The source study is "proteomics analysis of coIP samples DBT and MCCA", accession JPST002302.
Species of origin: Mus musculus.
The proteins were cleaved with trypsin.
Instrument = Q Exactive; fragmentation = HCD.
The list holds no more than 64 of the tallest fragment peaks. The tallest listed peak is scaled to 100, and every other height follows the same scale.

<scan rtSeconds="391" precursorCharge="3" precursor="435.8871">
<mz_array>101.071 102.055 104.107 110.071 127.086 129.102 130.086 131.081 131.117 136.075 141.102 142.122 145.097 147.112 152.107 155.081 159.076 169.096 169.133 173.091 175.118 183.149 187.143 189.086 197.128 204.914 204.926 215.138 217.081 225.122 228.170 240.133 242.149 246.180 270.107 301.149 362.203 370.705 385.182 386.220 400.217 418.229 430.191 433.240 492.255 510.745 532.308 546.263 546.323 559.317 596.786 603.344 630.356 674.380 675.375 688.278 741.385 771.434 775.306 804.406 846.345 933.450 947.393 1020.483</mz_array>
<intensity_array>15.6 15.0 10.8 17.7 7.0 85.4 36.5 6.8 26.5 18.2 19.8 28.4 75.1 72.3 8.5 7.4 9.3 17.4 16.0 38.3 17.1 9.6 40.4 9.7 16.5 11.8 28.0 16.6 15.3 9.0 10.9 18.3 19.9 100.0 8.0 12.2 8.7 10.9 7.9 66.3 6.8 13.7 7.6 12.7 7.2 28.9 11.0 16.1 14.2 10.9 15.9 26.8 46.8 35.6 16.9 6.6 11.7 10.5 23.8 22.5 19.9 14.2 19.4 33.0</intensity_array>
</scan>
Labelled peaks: y2 (246.180), y1-H2O (129.102), y1 (147.112), a2 (187.143), y1-NH3 (130.086), y9 (1020.483), y9++ (510.745), y7 (804.406), b2 (215.138), b2-H2O (197.128), y10++ (546.263), y11++ (596.786), imm E (102.055), y8 (933.450), y5 (546.323), y4 (418.229), KGD internal (301.149), y2-H2O (228.170), EKGD internal (430.191), y4-H2O (400.217)
Ranking:
1) ITASEEEKGDVK: confident, 99%
PTMs: none; Molecular formula: C54H92N14O23; Theoretical neutral mass: 1304.6460 Da; Explained intensity: 41%; Cleavages seen: 9 of 11; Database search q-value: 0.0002; Source protein: Xin actin-binding repeat-containing protein 2 (Xirp2, Q4U4S6); Position in protein: 671-682; Order not fixed by the main ion series: G9-D10
Another precursor seems to contribute: VPAAVASQK, 2+, precursor 435.75. Ions: y3 (362.203), y4 (433.240), y5 (532.308), y6 (603.344), y7 (674.380), y8 (771.434)